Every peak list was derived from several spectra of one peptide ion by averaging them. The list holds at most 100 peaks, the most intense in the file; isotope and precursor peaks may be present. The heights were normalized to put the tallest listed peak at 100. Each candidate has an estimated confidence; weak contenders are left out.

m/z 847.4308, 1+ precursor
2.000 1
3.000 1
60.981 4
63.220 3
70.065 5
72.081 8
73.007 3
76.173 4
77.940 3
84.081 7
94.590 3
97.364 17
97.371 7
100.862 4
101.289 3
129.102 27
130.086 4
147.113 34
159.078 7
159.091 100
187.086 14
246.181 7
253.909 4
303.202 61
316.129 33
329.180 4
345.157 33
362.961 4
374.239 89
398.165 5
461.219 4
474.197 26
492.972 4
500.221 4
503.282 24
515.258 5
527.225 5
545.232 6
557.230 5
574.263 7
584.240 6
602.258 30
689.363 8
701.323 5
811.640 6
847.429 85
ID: SAWEAGVK
How sure: high
Competing matches: none in contention
Elemental formula: C38H58N10O12
Share of listed intensity explained: 84%
Bond coverage: 6 of 7
Protein: Ancillary SecYEG translocon subunit (yfgM, P76576)
Location: 179-186
Organism: Escherichia coli
Ions assigned: 147.113 -> y1, 246.181 -> y2, 303.202 -> y3, 374.239 -> y4, 503.282 -> y5, 689.363 -> y6, 159.078 -> b2, 345.157 -> b3, 474.197 -> b4, 545.232 -> b5, 602.258 -> b6, 701.323 -> b7, 129.102 -> y1-H2O, 527.225 -> b5-H2O, 584.240 -> b6-H2O, 574.263 -> a6, 847.429 -> prec, 316.129 -> int. WE, 72.081 -> Imm-V, 84.081 -> Imm-K-NH3, 159.091 -> Imm-W

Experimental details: Origin (species): Escherichia coli. Ions fragmented via HCD.